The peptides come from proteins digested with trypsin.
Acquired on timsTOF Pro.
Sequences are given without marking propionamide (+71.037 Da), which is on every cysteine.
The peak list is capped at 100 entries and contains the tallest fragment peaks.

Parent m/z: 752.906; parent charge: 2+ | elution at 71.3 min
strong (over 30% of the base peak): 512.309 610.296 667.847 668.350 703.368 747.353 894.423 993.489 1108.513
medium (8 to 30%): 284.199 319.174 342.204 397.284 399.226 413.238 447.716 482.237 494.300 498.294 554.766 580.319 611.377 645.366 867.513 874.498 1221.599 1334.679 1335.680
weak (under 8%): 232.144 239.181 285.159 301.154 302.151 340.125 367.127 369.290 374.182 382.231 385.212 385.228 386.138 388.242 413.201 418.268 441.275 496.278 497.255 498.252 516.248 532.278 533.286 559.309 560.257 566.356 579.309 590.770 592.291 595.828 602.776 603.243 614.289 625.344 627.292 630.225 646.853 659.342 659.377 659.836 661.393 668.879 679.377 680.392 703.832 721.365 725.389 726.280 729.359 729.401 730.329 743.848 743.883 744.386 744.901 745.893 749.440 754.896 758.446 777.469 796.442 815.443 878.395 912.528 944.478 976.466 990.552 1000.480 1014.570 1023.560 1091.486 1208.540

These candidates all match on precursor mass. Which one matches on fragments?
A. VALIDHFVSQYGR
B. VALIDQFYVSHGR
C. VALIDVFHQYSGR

C = VALIDVFHQYSGR.

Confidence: confident
Identified fragments: 232.144 y2+, 284.199 b3+, 302.151 y3-NH3+, 319.174 y3+, 342.204 internal LID, 374.182 y6++, 397.284 b4+, 413.238 internal ALID, 447.716 y7++, 482.237 y4+, 494.300 b5-H2O+, 497.255 y8++, 512.309 b5+, 554.766 y9++, 592.291 y5-H2O+, 610.296 y5+, 611.377 b6+, 659.342 y11-NH3++, 667.847 y11++, 668.350 y11++ 13C, 703.368 y12++, 730.329 y6-NH3+, 743.883 precursor-H2O++, 744.386 precursor-NH3++, 747.353 y6+, 758.446 b7+, 894.423 y7+, 976.466 y8-NH3+, 993.489 y8+, 1023.560 b9+, 1091.486 y9-NH3+, 1108.513 y9+, 1221.599 y10+, 1334.679 y11+, 1335.680 y11+ 13C